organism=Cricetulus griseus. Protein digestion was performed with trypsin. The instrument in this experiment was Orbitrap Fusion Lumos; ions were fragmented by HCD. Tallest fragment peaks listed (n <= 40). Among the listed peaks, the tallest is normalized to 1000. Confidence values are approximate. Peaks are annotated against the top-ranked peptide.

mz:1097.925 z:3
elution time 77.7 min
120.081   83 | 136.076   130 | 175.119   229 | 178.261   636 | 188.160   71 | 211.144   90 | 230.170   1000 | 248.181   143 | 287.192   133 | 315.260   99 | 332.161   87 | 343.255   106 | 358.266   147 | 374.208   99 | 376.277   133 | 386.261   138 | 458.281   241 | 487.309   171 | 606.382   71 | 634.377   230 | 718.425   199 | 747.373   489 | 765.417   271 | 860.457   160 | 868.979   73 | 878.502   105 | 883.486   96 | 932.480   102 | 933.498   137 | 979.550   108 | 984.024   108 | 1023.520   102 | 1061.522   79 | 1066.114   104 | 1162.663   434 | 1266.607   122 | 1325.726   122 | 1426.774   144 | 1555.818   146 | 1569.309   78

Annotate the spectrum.
y1 +R 175.119, y6 718.425, y10 1162.663, y11 +Y 1325.726, y12 +T 1426.774, y13 +E 1555.818, b1 +(tmt)-L 343.255, b2 +D 458.281, b5 +SSD 747.373, b6 +I 860.457, b7 +Y 1023.520, b9 +NE 1266.607, b11++ +LK(tmt) 868.979, b12++ +E 933.498, b13++ +T 984.024, a1 315.260, internal LP 211.144, internal YPA 332.161, internal YLP 374.208, internal K(tmt)E 487.309, Imm-Y 136.076, tag ion 230.170

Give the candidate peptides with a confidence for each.
1. (tmt)-LDSSDIYNELK(tmt)ETYPAYLPLYVAR [confident]